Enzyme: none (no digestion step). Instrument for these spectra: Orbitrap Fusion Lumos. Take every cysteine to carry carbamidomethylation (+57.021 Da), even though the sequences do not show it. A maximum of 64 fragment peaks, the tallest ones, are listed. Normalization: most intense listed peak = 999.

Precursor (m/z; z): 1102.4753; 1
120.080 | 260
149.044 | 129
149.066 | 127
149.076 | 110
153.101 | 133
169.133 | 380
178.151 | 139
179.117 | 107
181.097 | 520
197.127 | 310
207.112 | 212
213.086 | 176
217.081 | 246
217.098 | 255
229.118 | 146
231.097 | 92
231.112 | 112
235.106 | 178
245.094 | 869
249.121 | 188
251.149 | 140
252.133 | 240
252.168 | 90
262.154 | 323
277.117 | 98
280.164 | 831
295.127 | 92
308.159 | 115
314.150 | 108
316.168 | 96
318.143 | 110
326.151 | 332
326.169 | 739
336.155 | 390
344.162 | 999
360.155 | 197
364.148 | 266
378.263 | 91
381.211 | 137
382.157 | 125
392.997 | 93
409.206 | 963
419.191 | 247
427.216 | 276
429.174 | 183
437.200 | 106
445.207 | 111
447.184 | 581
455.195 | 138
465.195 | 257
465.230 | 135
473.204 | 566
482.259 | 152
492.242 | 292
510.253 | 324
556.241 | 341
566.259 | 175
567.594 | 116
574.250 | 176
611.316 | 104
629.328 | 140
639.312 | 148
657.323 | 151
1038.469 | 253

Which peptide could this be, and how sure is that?
1. M(ox)PVETFSEF - almost certain

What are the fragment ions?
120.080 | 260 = immonium F
149.044 | 129 = ?
149.066 | 127 = ?
149.076 | 110 = ?
153.101 | 133 = ?
169.133 | 380 = ?
178.151 | 139 = ?
179.117 | 107 = ?
181.097 | 520 = b2-CH4SO
197.127 | 310 = ?
207.112 | 212 = ?
213.086 | 176 = ?
217.081 | 246 = ?
217.098 | 255 = a2
229.118 | 146 = ?
231.097 | 92 = ?
231.112 | 112 = ?
235.106 | 178 = ?
245.094 | 869 = b2
249.121 | 188 = ?
251.149 | 140 = ?
252.133 | 240 = ?
252.168 | 90 = ?
262.154 | 323 = ?
277.117 | 98 = y2-H2O
280.164 | 831 = b3-CH4SO
295.127 | 92 = y2
308.159 | 115 = int PVE-H2O
314.150 | 108 = ?
316.168 | 96 = a3
318.143 | 110 = int TFS-H2O
326.151 | 332 = ?
326.169 | 739 = int PVE
336.155 | 390 = int TFS
344.162 | 999 = b3
360.155 | 197 = ?
364.148 | 266 = y3-H2O
378.263 | 91 = ?
381.211 | 137 = ?
382.157 | 125 = y3
392.997 | 93 = ?
409.206 | 963 = b4-CH4SO
419.191 | 247 = ?
427.216 | 276 = int PVET
429.174 | 183 = ?
437.200 | 106 = ?
445.207 | 111 = a4
447.184 | 581 = ?
455.195 | 138 = b4-H2O
465.195 | 257 = int ETFS
465.230 | 135 = ?
473.204 | 566 = b4
482.259 | 152 = ?
492.242 | 292 = ?
510.253 | 324 = b5-CH4SO
556.241 | 341 = b5-H2O
566.259 | 175 = ?
567.594 | 116 = ?
574.250 | 176 = b5
611.316 | 104 = ?
629.328 | 140 = ?
639.312 | 148 = ?
657.323 | 151 = b6-CH4SO
1038.469 | 253 = p-CH4SO

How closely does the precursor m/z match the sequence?
Theoretical m/z = 1102.4761, thus error = -0.8 ppm.